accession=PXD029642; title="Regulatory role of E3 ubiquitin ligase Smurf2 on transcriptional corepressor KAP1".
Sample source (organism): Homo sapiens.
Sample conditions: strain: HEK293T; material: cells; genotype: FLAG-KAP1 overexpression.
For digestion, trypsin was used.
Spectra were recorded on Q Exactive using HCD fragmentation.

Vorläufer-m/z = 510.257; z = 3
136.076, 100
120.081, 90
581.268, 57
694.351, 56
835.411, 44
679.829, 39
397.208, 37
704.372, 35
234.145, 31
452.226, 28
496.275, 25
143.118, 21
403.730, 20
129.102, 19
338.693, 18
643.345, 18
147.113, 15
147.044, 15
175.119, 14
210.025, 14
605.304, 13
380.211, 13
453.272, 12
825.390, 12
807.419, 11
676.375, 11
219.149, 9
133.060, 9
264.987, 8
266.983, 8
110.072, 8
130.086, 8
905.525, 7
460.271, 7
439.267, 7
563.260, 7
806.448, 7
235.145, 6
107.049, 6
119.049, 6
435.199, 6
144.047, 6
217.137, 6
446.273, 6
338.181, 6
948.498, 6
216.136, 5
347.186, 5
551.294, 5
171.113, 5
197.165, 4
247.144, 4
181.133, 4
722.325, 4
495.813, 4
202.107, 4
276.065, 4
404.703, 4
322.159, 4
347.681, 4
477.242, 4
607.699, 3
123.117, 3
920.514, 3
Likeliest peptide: GLYRDVMLENYR, probability 0.99
PTMs: none; Share of listed intensity explained: 48%; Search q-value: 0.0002; Protein match: Zinc finger protein 30 (ZNF30, P17039); Protein positions: 37-48; Organism: Homo sapiens; Measured neutral mass: 1527.749 Da
Peak identities:
136.076, 100 (imm Y)
120.081, 90 (?)
581.268, 57 (y4)
694.351, 56 (y5)
835.411, 44 (b7)
679.829, 39 (y10++)
397.208, 37 (?)
704.372, 35 (b6)
234.145, 31 (?)
452.226, 28 (y3)
496.275, 25 (?)
143.118, 21 (a2)
403.730, 20 (?)
129.102, 19 (?)
338.693, 18 (?)
643.345, 18 (?)
147.113, 15 (?)
147.044, 15 (?)
175.119, 14 (y1)
210.025, 14 (?)
605.304, 13 (b5)
380.211, 13 (?)
453.272, 12 (?)
825.390, 12 (y6)
807.419, 11 (a7)
676.375, 11 (a6)
219.149, 9 (?)
133.060, 9 (?)
264.987, 8 (?)
266.983, 8 (?)
110.072, 8 (?)
130.086, 8 (?)
905.525, 7 (?)
460.271, 7 (?)
439.267, 7 (?)
563.260, 7 (y4-H2O)
806.448, 7 (?)
235.145, 6 (?)
107.049, 6 (?)
119.049, 6 (?)
435.199, 6 (y3-NH3)
144.047, 6 (?)
217.137, 6 (?)
446.273, 6 (?)
338.181, 6 (y2)
948.498, 6 (b8)
216.136, 5 (?)
347.186, 5 (?)
551.294, 5 (?)
171.113, 5 (b2)
197.165, 4 (?)
247.144, 4 (?)
181.133, 4 (?)
722.325, 4 (?)
495.813, 4 (?)
202.107, 4 (?)
276.065, 4 (?)
404.703, 4 (?)
322.159, 4 (?)
347.681, 4 (y5++)
477.242, 4 (?)
607.699, 3 (?)
123.117, 3 (?)
920.514, 3 (?)